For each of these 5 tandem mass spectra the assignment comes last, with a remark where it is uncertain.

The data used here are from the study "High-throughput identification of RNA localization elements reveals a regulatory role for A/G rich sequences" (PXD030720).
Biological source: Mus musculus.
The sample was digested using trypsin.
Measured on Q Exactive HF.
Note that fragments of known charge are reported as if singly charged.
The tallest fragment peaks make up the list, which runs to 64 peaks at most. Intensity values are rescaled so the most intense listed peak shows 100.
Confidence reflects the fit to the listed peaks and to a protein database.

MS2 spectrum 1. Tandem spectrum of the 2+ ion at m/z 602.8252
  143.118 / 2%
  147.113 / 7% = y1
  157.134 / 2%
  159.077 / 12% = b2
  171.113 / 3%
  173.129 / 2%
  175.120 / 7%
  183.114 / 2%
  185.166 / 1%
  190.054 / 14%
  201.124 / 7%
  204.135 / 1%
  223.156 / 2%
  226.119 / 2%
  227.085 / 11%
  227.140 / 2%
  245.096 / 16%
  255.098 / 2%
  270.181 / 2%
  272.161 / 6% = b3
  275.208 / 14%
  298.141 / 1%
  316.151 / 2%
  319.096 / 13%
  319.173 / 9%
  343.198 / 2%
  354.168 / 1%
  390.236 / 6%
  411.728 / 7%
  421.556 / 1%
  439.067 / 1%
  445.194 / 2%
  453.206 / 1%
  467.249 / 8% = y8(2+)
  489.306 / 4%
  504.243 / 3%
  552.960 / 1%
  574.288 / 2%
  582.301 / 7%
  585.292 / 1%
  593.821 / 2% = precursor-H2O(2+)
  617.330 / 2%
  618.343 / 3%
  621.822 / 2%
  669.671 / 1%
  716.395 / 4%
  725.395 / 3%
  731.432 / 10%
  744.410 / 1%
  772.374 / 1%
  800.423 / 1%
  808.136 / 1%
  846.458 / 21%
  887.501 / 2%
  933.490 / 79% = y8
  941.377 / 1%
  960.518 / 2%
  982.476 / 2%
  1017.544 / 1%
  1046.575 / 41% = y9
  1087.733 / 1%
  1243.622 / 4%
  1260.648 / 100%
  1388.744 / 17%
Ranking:
1) SALEKALEDTK, 0.50
2) something else, 0.50
Observed mass: 1203.636 Da

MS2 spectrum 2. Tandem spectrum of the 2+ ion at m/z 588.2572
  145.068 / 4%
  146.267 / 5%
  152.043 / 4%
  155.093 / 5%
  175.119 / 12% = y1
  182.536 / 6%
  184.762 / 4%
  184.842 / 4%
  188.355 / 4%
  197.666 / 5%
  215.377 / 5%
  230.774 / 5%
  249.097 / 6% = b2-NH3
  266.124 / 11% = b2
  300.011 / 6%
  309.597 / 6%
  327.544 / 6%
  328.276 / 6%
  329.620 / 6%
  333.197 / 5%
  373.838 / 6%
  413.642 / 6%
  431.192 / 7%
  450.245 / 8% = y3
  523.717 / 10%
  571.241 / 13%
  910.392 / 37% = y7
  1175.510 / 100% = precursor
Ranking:
1) HQTEDDFQR, 0.90
Observed mass: 1174.500 Da | Order not shown by the fragments: H1-Q2, T3-D6, F7-Q8

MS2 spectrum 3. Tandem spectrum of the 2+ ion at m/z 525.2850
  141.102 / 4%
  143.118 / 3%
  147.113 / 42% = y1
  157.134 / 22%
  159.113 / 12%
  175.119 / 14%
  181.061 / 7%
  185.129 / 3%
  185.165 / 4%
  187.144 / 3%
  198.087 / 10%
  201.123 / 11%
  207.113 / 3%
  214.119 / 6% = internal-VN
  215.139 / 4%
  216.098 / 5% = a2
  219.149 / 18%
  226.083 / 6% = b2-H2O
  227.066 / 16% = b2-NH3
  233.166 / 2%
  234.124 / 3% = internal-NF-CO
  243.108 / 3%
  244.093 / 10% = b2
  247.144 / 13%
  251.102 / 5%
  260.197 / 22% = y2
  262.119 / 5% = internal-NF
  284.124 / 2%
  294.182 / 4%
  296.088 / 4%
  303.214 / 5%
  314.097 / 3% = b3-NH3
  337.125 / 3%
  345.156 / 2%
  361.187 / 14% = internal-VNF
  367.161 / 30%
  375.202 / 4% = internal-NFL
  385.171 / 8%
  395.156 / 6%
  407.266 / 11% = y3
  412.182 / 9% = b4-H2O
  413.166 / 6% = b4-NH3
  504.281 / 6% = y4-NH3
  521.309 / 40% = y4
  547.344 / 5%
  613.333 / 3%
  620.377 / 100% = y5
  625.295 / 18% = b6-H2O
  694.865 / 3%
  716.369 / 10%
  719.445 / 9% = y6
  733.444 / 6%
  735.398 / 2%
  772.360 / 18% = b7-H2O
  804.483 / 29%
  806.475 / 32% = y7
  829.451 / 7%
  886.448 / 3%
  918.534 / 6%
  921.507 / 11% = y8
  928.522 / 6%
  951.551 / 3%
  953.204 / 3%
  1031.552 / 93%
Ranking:
1) QDSVVNFLK, 0.99
Observed mass: 1048.555 Da | Order not shown by the fragments: none

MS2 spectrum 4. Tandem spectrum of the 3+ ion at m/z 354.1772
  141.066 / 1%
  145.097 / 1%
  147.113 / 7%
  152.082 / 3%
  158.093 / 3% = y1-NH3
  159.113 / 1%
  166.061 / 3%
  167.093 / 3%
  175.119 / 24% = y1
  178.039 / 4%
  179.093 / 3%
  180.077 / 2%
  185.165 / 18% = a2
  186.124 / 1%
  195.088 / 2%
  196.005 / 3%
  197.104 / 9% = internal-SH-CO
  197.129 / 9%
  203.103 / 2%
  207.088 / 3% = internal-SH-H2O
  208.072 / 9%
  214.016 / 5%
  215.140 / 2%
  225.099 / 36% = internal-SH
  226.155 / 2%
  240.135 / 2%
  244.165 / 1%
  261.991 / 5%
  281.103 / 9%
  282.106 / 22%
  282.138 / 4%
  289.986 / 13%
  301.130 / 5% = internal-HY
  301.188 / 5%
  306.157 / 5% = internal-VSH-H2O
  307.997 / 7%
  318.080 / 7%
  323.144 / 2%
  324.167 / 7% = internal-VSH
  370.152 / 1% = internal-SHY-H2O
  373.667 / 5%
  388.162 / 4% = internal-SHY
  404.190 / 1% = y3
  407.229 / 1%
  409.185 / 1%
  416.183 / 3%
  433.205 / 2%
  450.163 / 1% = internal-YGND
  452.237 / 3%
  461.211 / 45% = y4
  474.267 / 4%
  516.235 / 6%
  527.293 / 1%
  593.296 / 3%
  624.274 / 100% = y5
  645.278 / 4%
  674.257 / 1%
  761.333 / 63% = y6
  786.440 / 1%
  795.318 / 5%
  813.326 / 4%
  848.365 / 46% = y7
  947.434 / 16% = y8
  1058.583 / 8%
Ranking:
1) LVSHYGNDR, 0.99
Observed mass: 1059.510 Da | Order not shown by the fragments: N7-D8

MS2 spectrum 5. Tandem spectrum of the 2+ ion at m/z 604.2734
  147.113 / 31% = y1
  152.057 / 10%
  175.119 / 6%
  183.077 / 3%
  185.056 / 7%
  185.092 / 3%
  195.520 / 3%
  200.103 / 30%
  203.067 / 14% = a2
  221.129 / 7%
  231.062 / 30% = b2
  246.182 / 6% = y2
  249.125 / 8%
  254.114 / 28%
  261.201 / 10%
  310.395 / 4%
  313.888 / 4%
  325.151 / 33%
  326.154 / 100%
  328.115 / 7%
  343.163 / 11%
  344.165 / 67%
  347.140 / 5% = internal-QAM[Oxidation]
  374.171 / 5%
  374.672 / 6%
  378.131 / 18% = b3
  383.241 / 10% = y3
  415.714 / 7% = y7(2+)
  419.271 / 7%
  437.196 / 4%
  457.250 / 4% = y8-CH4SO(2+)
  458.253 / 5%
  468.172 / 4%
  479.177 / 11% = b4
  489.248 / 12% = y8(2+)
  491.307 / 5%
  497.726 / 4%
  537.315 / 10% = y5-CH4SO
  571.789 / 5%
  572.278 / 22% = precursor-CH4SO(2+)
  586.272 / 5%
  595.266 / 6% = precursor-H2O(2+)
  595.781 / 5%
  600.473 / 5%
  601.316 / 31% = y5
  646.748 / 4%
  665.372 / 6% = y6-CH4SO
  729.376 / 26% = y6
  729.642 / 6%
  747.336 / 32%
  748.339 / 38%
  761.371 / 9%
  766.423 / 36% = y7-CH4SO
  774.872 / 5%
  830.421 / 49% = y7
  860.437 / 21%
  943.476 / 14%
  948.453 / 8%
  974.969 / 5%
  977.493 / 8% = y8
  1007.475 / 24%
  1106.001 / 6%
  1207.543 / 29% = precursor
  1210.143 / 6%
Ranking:
1) DDFTQAM[Oxidation]HVK, 0.99
Observed mass: 1206.532 Da | Order not shown by the fragments: A6-M7